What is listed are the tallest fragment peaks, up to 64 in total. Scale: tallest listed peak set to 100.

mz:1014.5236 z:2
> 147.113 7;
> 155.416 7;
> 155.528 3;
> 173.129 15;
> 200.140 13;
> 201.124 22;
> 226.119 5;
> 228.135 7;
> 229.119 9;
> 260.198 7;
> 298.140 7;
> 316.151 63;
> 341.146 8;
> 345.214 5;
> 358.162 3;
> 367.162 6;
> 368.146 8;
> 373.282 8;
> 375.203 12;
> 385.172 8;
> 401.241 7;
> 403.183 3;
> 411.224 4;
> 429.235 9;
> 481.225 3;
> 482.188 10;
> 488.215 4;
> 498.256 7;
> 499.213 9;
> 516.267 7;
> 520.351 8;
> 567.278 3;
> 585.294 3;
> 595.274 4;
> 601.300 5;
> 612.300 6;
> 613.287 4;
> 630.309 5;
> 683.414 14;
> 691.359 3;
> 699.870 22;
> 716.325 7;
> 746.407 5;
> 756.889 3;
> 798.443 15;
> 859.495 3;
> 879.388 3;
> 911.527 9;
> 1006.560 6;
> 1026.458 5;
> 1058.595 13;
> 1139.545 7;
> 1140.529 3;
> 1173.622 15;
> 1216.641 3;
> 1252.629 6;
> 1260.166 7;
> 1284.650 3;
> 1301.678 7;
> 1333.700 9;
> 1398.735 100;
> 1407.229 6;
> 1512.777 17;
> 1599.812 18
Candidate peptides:
#1 SLDLSNPQDFIDYFLIK 0.99
Monoisotopic mass: 2027.0252 Da
Precursor mass error: +3.7 ppm
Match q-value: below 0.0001
Source protein: Cytochrome P450 2C70 (Cyp2c70, Q91W64)
Location: 253-269
Observed mass: 2027.033 Da
Ion assignments:
147.113: y(1)+
173.129: a(2)+
201.124: b(2)+
226.119: internal-PQ
229.119: internal-LD
260.198: y(2)+
298.140: b(3)-H2O+
316.151: b(3)+
341.146: internal-PQD
373.282: y(3)+
401.241: a(4)+
411.224: b(4)-H2O+
429.235: b(4)+
488.215: internal-PQDF
498.256: b(5)-H2O+
516.267: b(5)+
520.351: y(4)+
601.300: internal-PQDFI
612.300: b(6)-H2O+
613.287: b(6)-NH3+
630.309: b(6)+
683.414: y(5)+
691.359: y(11)-NH3++
699.870: y(11)++
716.325: internal-PQDFID
756.889: y(12)++
798.443: y(6)+
911.527: y(7)+
1058.595: y(8)+
1173.622: y(9)+
1284.650: y(10)-NH3+
1301.678: y(10)+
1398.735: y(11)+
1512.777: y(12)+
1599.812: y(13)+

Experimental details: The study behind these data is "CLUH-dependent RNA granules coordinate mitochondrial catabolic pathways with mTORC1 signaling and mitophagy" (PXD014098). Sample species: Mus musculus. Experimental condition: material: primary hepatocytes; genotype: liver-specific Cluh knockout. Cleavage enzyme: trypsin. Fragmentation: HCD; instrument: Q Exactive.